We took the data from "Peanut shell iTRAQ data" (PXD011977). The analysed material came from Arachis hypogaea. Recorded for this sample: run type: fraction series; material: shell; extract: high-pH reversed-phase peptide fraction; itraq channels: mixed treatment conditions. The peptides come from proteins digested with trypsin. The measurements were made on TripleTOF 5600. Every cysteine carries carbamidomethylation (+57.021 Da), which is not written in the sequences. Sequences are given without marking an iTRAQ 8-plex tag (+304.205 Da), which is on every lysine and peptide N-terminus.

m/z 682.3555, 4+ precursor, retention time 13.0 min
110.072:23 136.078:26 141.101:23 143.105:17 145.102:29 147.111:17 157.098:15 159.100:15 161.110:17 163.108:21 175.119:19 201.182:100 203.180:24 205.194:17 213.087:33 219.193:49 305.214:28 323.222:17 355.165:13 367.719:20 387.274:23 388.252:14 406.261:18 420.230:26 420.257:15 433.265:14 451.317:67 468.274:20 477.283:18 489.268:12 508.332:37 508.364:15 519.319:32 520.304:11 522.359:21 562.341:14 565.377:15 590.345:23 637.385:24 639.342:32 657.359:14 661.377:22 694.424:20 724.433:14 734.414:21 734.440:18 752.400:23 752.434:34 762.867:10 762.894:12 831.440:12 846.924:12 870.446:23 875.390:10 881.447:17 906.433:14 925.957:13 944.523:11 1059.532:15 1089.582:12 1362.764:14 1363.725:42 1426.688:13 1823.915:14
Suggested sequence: YGGGLVEGESRDPASAAAPDAK
Certainty: highly likely
Mods: only the fixed ones | Monoisotopic mass: 2725.4132 Da | Error: -7.5 ppm | Matched intensity: 31% | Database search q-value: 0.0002 | Protein: C3H1-type domain-containing protein (Ahy_Scaffold1g107432, A0A444WVS8) | Location: 285-306 | Precursor neutral mass: 2725.393 Da
What each peak is: 451.317: y1, 522.359: y2, 637.385: y3, 734.440: y4, 367.719: y4++, 468.274: b1, 639.342: b4, 752.434: b5, 762.894: b12++, 846.924: b14++, 925.957: b16++, 734.414: b5-H2O, 881.447: b15-H2O++, 724.433: a5, 1363.725: precursor++, 355.165: internal AAPD, 136.078: imm(Y), 305.214: cleaved tag